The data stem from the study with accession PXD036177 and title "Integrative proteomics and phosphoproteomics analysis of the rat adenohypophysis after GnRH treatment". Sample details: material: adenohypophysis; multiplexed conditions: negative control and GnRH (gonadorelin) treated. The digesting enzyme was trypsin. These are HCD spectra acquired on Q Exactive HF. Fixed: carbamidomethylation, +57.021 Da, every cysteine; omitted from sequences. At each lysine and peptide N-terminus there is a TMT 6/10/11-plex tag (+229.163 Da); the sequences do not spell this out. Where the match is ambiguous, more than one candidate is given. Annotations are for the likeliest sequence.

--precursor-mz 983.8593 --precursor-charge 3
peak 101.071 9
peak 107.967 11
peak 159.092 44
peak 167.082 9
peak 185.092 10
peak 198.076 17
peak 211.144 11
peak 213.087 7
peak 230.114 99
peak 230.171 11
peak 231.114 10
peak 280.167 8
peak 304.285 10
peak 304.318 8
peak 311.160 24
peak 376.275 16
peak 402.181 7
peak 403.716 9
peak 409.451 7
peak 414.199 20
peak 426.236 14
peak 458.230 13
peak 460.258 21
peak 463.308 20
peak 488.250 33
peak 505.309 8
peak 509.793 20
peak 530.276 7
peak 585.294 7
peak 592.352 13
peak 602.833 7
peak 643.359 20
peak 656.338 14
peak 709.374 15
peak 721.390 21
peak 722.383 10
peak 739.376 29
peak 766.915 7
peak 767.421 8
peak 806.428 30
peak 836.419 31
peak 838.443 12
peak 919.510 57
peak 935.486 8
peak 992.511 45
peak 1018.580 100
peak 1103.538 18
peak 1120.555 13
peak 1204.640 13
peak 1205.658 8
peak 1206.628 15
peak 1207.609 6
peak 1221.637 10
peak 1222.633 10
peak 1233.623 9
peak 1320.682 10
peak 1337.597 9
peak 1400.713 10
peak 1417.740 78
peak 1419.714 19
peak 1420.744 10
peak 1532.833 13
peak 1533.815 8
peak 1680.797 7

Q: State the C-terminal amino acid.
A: Lysine, symbol K.

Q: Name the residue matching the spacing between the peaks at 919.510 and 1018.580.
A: The distance between the peaks is 99.070, which fits the residue mass of valine (V), 99.068.

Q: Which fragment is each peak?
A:
  376.28 y1
  463.31 y2
  592.35 y3
  721.39 y4
  836.42 y5
  935.49 y6
  992.51 y7
  1120.56 y8
  1320.68 y10
  1417.74 y11
  709.37 y11²⁺
  530.28 b3
  643.36 b4
  806.43 b5
  919.51 b6
  1018.58 b7
  1204.64 b8
  1532.83 b11
  488.25 y7-NH3²⁺
  1103.54 y8-NH3
  1400.71 y11-NH3
  167.08 int(PS-H2O)
  185.09 int(PS)
  211.14 int(LP)
  426.24 int(SQLP)
  101.07 immonium Q
  159.09 immonium W
  230.17 cleaved tag

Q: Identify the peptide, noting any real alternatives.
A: GNEIYLVWSQLPSLQGVDEESK
Chance of being right: 99%

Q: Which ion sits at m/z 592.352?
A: m/z 592.352 represents y3, namely the last 3 residues (ESK), charge 1+.

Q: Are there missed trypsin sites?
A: The peptide contains none.